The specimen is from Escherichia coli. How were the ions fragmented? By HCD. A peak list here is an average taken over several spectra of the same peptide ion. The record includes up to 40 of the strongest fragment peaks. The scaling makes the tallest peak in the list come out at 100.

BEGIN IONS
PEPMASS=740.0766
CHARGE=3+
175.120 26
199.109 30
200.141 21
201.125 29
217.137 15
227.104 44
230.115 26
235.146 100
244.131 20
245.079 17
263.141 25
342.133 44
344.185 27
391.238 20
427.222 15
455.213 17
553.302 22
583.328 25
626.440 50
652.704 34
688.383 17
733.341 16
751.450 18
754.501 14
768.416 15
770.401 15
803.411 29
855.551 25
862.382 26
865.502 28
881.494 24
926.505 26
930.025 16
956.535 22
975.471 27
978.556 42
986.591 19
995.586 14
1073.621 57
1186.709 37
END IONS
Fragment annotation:
* 175.12 = y1
* 626.44 = y5
* 754.50 = y6
* 855.55 = y7
* 986.59 = y8
* 1073.62 = y9
* 1186.71 = y10
* 751.45 = y13++
* 865.50 = y15++
* 930.03 = y16++
* 978.56 = y17++
* 652.70 = y17+++
* 263.14 = b2
* 200.14 = y3-NH3++
* 235.15 = a2
* 199.11 = internal PE-CO
* 201.13 = internal LS
* 227.10 = internal PE
* 230.12 = internal TQ
* 245.08 = internal ED
* 342.13 = internal PED
* 455.21 = internal PEDI
Assignment: YVPEDITTLLSMTQPLKLR (high, 99%)
PTMs: none; Molecular formula: C100H168N24O30S; Theoretical neutral mass: 2217.2079 Da; Protein: Cyclic di-GMP binding protein BcsE (bcsE, P37657); Location: 346-364; Species: Escherichia coli; Order taken from the database: Y1-V2, D5-I6, T7-L9, P15-L18